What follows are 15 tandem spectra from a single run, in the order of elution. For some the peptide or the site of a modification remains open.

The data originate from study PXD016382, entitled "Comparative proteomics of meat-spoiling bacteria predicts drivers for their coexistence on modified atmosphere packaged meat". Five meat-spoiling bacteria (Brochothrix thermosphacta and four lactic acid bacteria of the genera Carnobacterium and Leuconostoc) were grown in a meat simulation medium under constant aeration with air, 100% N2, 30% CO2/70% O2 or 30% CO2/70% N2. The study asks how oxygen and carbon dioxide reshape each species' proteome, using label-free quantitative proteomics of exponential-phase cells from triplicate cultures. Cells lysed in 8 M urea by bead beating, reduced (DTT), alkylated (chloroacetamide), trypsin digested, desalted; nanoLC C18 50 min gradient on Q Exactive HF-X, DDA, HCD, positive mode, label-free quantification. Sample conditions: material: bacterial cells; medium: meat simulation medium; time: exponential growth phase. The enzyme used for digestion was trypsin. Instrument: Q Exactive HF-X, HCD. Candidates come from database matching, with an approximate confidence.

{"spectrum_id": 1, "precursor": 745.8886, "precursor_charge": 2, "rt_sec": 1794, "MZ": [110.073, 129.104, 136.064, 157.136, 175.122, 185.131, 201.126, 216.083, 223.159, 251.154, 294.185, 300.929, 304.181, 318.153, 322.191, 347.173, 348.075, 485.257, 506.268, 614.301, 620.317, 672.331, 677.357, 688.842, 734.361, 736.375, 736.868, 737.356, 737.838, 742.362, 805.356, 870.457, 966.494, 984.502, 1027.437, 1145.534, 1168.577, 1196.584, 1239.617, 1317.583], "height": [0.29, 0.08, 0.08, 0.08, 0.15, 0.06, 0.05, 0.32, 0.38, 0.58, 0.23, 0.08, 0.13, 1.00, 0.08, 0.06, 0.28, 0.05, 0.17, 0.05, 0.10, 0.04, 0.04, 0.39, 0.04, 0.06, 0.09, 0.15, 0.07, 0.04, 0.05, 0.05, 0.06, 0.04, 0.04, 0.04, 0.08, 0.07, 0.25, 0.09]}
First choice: HLAYEQKNPDFK via the M+1 peak (prob. 0.99)
Elemental formula: C68H100N18O20
Neutral mass: 1489.763 Da (M+1 peak)
Interpreted peaks:
ion	m/z
b2	251.154
a2	223.159
immonium H	110.073
y10	1239.617
y2	294.185
y4	506.268
b3-H2O	304.181
y5	620.317
precursor-NH3^2+	736.868
b3	322.191
y9	1168.577
int. LA-CO	157.136
y1-H2O	129.104
b10	1196.584
int. LA	185.131
precursor-H2O^2+	736.375
b8-H2O	966.494
b4	485.257
b7	870.457
b5	614.301
b11^2+	672.331
b6	742.362
b8	984.502

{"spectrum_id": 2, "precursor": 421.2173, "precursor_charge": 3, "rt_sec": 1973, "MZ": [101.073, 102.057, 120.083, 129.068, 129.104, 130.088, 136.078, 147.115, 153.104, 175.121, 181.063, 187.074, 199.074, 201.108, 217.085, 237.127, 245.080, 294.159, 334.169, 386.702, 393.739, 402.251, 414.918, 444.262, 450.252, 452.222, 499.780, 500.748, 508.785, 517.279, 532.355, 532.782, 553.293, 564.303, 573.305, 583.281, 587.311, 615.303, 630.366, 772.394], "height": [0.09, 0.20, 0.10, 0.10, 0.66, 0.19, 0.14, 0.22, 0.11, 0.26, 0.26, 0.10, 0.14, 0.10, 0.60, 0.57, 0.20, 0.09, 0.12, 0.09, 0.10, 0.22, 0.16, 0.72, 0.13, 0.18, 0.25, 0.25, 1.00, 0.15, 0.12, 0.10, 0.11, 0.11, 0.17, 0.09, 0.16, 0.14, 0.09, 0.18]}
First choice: DEETRIDNLR via the M+1 peak (prob. 0.99)
Elemental formula: C50H85N17O21
Neutral mass: 1260.630 Da (M+1 peak)
Interpreted peaks:
ion	m/z
y8^2+	508.785
y7^2+	444.262
a2	217.085
y1	175.121
y8-H2O^2+	499.780
y3	402.251
immonium E	102.057
b2	245.080
y9^2+	573.305
y4	517.279
y9-H2O^2+	564.303
y6^2+	393.739
y5	630.366

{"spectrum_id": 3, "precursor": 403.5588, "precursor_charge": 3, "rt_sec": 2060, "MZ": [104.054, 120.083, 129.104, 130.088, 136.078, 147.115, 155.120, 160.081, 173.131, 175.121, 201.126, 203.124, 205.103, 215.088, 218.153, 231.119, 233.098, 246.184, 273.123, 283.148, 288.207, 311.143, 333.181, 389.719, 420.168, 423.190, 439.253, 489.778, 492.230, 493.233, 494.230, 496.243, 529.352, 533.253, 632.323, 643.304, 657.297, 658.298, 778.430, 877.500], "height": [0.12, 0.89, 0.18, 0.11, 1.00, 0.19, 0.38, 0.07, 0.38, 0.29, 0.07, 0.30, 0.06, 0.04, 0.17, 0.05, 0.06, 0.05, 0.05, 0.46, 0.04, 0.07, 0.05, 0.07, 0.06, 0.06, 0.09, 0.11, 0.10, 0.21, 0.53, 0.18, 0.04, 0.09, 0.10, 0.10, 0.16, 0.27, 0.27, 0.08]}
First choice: VMTVGD[Dehydrated]HQLVK (prob. 0.85)
Elemental formula: C53H89N15O15S
Neutral mass: 1207.655 Da
Interpreted peaks:
ion	m/z
a2	203.124
y7	778.430
y1	147.115
y1-H2O	129.104
immonium M	104.054
y1-NH3	130.088
y9^2+	489.778
y8^2+	439.253
y8	877.500
y7^2+	389.719
b2	231.119
y2	246.184

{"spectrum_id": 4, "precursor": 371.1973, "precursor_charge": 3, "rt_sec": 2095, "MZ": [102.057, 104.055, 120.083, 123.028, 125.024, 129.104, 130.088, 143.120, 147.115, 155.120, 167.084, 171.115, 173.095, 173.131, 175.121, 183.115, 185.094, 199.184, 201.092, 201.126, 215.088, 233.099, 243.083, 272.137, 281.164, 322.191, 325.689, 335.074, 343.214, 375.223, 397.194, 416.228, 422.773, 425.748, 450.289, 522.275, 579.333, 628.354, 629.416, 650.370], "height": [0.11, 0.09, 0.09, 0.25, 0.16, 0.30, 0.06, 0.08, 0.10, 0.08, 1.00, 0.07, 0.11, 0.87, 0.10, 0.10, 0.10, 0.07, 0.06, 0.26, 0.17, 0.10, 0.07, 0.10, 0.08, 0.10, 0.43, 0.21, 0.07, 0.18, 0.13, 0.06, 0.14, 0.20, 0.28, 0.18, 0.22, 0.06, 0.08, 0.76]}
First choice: EMTVAEFRK via the M+1 peak (prob. 0.99)
Elemental formula: C48H79N13O15S
Neutral mass: 1110.570 Da (M+1 peak)
Interpreted peaks:
ion	m/z
y5	650.370
y5^2+	325.689
y1-H2O	129.104
y3	450.289
y4	579.333
y7^2+	425.748
y6^2+	375.223
a1	102.057
y1	147.115
a2	233.099
immonium M	104.055
immonium F	120.083
y4-H2O^2+	281.164
b2-H2O	243.083
y1-NH3	130.088

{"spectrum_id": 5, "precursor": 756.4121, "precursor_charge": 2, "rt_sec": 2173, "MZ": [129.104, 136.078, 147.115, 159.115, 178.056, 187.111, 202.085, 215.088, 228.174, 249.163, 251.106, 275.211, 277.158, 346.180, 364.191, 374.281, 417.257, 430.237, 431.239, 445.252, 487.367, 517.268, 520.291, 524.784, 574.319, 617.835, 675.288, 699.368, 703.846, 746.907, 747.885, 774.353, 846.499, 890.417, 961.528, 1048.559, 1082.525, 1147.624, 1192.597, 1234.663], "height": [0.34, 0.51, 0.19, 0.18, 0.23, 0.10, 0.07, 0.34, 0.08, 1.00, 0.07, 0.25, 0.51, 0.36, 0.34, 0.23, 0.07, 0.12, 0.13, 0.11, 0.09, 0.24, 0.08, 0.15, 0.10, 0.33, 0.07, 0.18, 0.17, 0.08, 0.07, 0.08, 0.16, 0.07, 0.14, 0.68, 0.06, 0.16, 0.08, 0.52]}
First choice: LYSVSDC[Carbamidomethyl]QAIVKK via the M+1 peak (prob. 0.99)
Elemental formula: C66H111N17O21S
Neutral mass: 1510.810 Da (M+1 peak)
Interpreted peaks:
ion	m/z
a2	249.163
y9	1048.559
y11	1234.663
b2	277.158
immonium Y	136.078
b3-H2O	346.180
b3	364.191
y1-H2O	129.104
y11^2+	617.835
y2	275.211
y3	374.281
y1	147.115
y12^2+	699.368
int. SV-CO	159.115
y7	846.499
y10	1147.624
y9^2+	524.784
y8	961.528
b4-H2O	445.252
int. SV	187.111
y10^2+	574.319
y4	487.367
int. VK	228.174
precursor-H2O^2+	746.907
int. YS	251.106

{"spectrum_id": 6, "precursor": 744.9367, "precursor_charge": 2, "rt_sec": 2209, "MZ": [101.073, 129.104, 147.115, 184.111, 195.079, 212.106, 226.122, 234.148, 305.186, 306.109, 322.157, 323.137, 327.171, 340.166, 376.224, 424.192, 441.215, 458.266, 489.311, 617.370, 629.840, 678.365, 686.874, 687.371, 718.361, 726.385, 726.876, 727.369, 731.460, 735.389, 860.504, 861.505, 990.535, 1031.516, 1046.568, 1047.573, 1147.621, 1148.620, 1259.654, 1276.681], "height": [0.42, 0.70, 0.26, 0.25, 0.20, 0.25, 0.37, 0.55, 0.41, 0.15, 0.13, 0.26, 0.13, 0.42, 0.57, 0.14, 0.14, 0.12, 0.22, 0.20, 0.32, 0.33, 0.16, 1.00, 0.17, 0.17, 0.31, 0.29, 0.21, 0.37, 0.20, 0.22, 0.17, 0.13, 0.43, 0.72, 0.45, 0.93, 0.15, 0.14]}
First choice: KIAQESAVATLAASK via the M+1 peak (prob. 0.90)
Elemental formula: C64H114N18O22
Neutral mass: 1487.859 Da (M+1 peak)
Interpreted peaks:
ion	m/z
y11	1047.573
y1-H2O	129.104
y4	376.224
y2	234.148
immonium Q	101.073
y3	305.186
y1	147.115
y5	489.311

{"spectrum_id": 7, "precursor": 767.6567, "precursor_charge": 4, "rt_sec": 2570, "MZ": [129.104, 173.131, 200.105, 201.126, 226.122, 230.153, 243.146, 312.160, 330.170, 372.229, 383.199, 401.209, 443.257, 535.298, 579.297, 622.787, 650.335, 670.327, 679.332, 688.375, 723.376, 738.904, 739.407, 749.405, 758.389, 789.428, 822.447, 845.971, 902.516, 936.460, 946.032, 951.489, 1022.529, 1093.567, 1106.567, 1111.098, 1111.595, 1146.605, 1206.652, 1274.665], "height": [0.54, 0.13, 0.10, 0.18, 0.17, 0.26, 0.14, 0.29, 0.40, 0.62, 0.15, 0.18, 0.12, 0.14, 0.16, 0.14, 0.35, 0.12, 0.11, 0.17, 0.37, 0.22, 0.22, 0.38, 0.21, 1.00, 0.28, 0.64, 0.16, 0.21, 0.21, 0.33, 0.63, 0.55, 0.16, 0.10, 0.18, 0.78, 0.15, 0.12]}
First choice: NKTTNQGTSN[Deamidated]GASLITTTKPNSVVAEQFR via the M+2 peak (prob. 0.85)
Elemental formula: C128H213N39O48
Neutral mass: 3066.598 Da (M+2 peak)
Interpreted peaks:
ion	m/z
y14^2+	789.428
y10	1146.605
y15^2+	845.971
precursor^3+	1022.529
y6	749.405
y5	650.335
b19-H2O^2+	951.489
int. KT	230.153
y13^2+ isotope	739.407
y13^2+	738.904
y17^2+	946.032
int. SL	201.126
y21^2+ isotope	1111.595
b2-NH3	226.122
y12^2+	688.375
y16^2+	902.516
y4	579.297
b13-H2O^2+	622.787
b2	243.146
int. SL-CO	173.131
b6-NH3	670.327
b14-H2O^2+	679.332
y21^2+	1111.098

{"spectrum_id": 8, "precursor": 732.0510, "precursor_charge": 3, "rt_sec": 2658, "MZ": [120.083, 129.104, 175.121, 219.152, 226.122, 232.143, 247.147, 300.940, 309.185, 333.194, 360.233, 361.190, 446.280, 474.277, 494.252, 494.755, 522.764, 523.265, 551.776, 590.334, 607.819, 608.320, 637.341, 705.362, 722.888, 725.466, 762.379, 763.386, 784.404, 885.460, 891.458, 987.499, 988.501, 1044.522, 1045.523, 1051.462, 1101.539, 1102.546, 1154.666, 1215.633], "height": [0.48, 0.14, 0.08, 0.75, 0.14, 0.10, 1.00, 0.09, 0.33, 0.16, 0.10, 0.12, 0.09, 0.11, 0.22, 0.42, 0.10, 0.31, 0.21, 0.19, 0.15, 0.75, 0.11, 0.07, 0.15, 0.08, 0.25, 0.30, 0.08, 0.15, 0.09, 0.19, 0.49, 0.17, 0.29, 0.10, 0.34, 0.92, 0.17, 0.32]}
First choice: VADKVLVGGGM[Oxidation]TYTFYAAQGK via the M+2 peak (prob. 0.60)
Neutral mass: 2193.131 Da (M+2 peak)
Interpreted peaks:
ion	m/z
immonium F	120.083
y8	885.460
y6	637.341
b7	725.466
y7	784.404

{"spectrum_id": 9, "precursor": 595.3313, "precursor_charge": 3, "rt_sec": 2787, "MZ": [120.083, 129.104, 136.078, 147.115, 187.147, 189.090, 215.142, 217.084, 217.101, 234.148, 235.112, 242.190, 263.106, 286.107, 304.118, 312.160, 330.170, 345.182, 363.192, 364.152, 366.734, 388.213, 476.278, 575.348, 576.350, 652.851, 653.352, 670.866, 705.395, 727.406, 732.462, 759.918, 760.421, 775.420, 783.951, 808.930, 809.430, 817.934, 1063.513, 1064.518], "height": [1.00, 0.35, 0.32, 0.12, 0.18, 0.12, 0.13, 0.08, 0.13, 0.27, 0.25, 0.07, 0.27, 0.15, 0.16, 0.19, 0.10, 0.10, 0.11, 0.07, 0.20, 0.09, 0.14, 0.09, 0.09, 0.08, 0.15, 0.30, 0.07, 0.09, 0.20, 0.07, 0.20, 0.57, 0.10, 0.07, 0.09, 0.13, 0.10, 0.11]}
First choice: DTLIPRPETEEIIEK via the M+1 peak (prob. 0.90)
Elemental formula: C78H131N19O28
Neutral mass: 1782.972 Da (M+1 peak)
Interpreted peaks:
ion	m/z
y1-H2O	129.104
y11^2+	670.866
y6	760.421
b3-H2O	312.160
a2	189.090
y1	147.115
b3	330.170
y13^2+	783.951
y12^2+	727.406
b2	217.084

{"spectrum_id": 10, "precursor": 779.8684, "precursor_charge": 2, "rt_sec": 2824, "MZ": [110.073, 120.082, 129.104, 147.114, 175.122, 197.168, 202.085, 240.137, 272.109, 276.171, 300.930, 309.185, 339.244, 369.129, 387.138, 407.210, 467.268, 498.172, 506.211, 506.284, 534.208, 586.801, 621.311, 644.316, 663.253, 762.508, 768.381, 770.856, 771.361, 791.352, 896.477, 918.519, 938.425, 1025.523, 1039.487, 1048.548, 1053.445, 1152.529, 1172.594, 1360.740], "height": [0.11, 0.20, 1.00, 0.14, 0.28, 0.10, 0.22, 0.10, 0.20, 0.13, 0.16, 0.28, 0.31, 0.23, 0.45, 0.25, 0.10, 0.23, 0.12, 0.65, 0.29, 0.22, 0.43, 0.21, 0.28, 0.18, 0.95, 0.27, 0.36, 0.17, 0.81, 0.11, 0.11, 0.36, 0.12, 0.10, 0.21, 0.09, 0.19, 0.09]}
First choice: C[Pyro-carbamidomethyl]KDFEKFDVMTR (prob. 0.75)
Neutral mass: 1557.722 Da
Interpreted peaks:
ion	m/z
y6	768.381
y7	896.477
y4	506.284
b3	387.138
y5	621.311
precursor-NH3^2+	771.361
y8	1025.523
b4	534.208
y1	175.122
b5	663.253
precursor-H2O^2+	770.856
y3	407.210
b3-H2O	369.129
y9^2+	586.801
y10^2+	644.316
b8	1053.445
b2	272.109
immonium F	120.082
y9	1172.594
b6	791.352
y2	276.171
a4	506.211
b7	938.425
b9	1152.529

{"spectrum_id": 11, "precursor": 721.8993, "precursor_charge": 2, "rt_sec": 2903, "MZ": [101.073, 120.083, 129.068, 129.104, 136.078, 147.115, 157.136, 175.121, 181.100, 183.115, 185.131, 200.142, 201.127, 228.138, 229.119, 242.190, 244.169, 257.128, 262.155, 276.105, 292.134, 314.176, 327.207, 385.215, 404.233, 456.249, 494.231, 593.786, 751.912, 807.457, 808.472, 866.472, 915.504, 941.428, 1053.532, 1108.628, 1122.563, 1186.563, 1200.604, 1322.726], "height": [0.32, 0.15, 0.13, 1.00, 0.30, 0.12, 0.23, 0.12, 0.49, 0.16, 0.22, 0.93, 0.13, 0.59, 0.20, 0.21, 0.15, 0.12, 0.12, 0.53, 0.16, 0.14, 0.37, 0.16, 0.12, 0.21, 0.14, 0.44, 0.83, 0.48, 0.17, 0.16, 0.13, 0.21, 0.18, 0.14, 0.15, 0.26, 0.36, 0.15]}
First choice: LKFTDSDIAYLR via the M+1 peak (prob. 0.45)
Neutral mass: 1441.784 Da (M+1 peak)
Interpreted peaks:
ion	m/z
y10	1200.604
immonium Y	136.078
b2	242.190
y9	1053.532
immonium F	120.083
y1	175.121

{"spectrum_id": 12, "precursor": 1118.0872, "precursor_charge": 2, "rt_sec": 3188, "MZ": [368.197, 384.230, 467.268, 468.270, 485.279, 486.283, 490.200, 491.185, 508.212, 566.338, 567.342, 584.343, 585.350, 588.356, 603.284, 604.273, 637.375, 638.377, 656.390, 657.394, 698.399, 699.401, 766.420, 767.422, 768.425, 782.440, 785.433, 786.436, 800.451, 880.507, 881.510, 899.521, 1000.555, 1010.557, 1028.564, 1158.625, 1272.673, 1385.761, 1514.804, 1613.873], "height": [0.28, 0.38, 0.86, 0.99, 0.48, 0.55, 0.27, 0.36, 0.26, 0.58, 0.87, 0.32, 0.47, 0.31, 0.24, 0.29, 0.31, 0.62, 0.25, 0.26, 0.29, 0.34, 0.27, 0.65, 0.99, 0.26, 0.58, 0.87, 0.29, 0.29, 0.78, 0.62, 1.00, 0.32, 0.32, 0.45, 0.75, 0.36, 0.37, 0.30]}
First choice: QYDTIVEINGTPVTDNVSLR via the M+1 peak (prob. 0.90)
Elemental formula: C96H156N26O35
Neutral mass: 2234.160 Da (M+1 peak)
Interpreted peaks:
ion	m/z
y9	1000.555
y12	1272.673
y11	1158.625
y14	1514.804
b4-NH3	491.185
y13	1385.761
y5	588.356
y15	1613.873
b5-NH3	604.273
b4-H2O	490.200
b4	508.212
b5-H2O	603.284

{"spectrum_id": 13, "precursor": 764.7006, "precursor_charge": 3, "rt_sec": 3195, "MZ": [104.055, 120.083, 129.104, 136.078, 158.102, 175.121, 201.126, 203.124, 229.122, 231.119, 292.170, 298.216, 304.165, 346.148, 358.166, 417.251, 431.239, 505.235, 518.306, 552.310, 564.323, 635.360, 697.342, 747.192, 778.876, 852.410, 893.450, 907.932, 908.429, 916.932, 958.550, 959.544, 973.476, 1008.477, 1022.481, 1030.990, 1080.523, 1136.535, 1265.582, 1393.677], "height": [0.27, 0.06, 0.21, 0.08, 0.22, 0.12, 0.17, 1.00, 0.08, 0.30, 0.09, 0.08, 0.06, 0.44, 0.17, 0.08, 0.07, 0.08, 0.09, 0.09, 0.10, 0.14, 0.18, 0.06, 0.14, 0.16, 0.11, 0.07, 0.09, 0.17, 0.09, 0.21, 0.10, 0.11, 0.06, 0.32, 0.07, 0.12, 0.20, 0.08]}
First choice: MVDIEFYKEQDEEAFLER via the M+1 peak (prob. 0.99)
Elemental formula: C102H151N23O35S
Neutral mass: 2291.080 Da (M+1 peak)
Interpreted peaks:
ion	m/z
a2	203.124
b3	346.148
y16^2+	1030.990
b2	231.119
immonium M	104.055
y10	1265.582
y11^2+	697.342
int. DIE	358.166
int. DI-CO	201.126
y14^2+	916.932
y13^2+	852.410
y5	635.360
y12^2+	778.876
y9	1136.535
y1	175.121
y7	893.450
y8	1008.477
y4	564.323
y15^2+	973.476
y14-H2O^2+ isotope	908.429
int. YK	292.170
immonium Y	136.078
int. DIEF	505.235
y3	417.251
int. DI	229.122
y11	1393.677
y14-H2O^2+	907.932
y17^2+	1080.523
y16-NH3^2+	1022.481
y2	304.165
immonium F	120.083

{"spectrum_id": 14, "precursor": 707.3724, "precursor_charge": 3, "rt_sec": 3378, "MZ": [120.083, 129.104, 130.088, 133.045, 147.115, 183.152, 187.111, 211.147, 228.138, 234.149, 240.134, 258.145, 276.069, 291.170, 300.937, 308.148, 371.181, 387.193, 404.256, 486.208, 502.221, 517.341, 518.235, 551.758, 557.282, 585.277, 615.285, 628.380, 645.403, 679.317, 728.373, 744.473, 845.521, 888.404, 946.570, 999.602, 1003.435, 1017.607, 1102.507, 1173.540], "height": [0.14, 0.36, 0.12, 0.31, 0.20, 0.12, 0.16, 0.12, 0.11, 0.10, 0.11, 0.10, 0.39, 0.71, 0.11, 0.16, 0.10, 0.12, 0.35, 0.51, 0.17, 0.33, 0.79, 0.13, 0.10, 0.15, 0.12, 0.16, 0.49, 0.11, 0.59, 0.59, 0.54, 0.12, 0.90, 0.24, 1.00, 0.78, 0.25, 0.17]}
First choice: KEEMPLC[Carbamidomethyl]DVATTVQLIGSK via the M+1 peak (prob. 0.99)
Elemental formula: C90H155N23O31S2
Neutral mass: 2119.095 Da (M+1 peak)
Interpreted peaks:
ion	m/z
b8	1003.435
y9	946.570
b4	518.235
y10	1017.607
y3	291.170
b6	728.373
y7	744.473
y8	845.521
int. PLC[Carbamidomethyl]D	486.208
y6	645.403
int. C[Carbamidomethyl]D	276.069
y1-H2O	129.104
y4	404.256
y5	517.341
immonium C(cam)	133.045
b9	1102.507
y10-H2O	999.602
y1	147.115
b8^2+	502.221
b10	1173.540
y6-NH3	628.380
b5^2+	308.148
int. PLC[Carbamidomethyl]DV	585.277
b9^2+	551.758
b7	888.404
int. PL	211.147
b3	387.193
y1-NH3	130.088
int. PL-CO	183.152
b5	615.285
b2-H2O	240.134
int. VQ	228.138
b12-H2O^2+	679.317
b2	258.145
y2	234.149
int. PLC[Carbamidomethyl]	371.181

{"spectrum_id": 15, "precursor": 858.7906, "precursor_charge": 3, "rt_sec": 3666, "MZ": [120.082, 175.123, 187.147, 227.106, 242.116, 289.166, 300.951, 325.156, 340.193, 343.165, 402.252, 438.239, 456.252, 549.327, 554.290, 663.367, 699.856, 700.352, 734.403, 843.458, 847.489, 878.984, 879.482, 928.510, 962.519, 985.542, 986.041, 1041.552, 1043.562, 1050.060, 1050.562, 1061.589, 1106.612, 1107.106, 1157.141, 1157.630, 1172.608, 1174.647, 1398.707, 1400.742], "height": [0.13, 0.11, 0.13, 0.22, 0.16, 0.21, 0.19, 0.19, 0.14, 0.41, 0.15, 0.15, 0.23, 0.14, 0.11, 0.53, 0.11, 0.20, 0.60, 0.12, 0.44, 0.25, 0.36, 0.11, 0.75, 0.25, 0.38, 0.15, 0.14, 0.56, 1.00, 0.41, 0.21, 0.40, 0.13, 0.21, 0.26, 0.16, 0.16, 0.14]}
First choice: GTTTIENVAREPEIVDLANFLNR via the M+2 peak (prob. 0.90)
Elemental formula: C111H182N32O38
Neutral mass: 2573.350 Da (M+2 peak)
Interpreted peaks:
ion	m/z
y18^2+ isotope	1050.562
y8	962.519
y6	734.403
y18^2+	1050.060
y5	663.367
y7	847.489
b4-H2O	343.165
y9	1061.589
y19^2+ isotope	1107.106
y17^2+ isotope	986.041
y15^2+ isotope	879.482
b11	1172.608
y15^2+	878.984
y17^2+	985.542
b5-H2O	456.252
int. EP	227.106
y2	289.166
y19^2+	1106.612
b13^2+ isotope	700.352
b3-H2O	242.116
b13	1398.707
y18-NH3^2+	1041.552
y3	402.252
int. PEI	340.193
b10	1043.562
y4	549.327
y20^2+	1157.141
immonium F	120.082
y14^2+	843.458
y1	175.123
y16^2+	928.510
b13^2+	699.856
int. PEIVD	554.290